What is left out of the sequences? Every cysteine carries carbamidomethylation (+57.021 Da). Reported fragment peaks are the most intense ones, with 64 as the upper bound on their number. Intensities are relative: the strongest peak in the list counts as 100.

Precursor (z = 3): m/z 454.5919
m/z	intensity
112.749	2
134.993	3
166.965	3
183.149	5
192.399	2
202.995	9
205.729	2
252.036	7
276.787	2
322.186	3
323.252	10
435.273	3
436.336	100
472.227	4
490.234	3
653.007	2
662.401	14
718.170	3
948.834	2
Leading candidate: IM(ox)TQPINLIFR (prob. 90%)
Mods: oxidation on M2
Theoretical neutral mass: 1360.7537 Da
Explained intensity: 15%
Fragment annotation:
- 322.186: y2
- 435.273: y3
- 472.227: b4-H2O
- 490.234: b4
- 662.401: y5

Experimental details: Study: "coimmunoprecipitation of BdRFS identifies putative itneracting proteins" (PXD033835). The sample was prepared from Brachypodium distachyon. Proteolytic enzyme: trypsin. Recorded on Q Exactive HF. Peaks come from MaxQuant's processed lists, in which most multiply charged fragments are given as 1+.